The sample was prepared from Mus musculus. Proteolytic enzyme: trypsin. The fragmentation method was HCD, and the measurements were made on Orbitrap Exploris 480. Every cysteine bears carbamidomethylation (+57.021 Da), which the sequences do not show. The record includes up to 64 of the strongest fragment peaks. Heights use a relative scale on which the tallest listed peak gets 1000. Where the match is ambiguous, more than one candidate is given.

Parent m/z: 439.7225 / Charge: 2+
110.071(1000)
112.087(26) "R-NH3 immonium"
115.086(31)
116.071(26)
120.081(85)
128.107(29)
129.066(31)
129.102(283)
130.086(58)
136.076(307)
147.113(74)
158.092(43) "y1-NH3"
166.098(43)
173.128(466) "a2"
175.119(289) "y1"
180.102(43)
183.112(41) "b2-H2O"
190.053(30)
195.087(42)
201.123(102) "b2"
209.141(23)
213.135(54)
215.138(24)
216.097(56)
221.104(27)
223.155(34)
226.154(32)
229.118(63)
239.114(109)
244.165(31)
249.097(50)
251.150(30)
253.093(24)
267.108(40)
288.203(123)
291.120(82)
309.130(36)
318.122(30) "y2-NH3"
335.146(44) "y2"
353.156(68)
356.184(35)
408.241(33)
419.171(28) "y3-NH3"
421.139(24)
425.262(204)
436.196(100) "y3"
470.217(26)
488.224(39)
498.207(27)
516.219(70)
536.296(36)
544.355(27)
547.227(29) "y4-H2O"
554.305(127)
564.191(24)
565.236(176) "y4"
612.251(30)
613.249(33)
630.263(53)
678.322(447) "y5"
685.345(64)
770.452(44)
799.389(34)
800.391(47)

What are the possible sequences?
1. TVIETCR, secure, 99%
Probably co-isolated: HTNYNMEHIR [z=3] - b2 239.114, y2 288.203, b3 353.156, y3 425.262, b4 516.219, y4 554.305, b5 630.263, y5 685.345, y6 799.389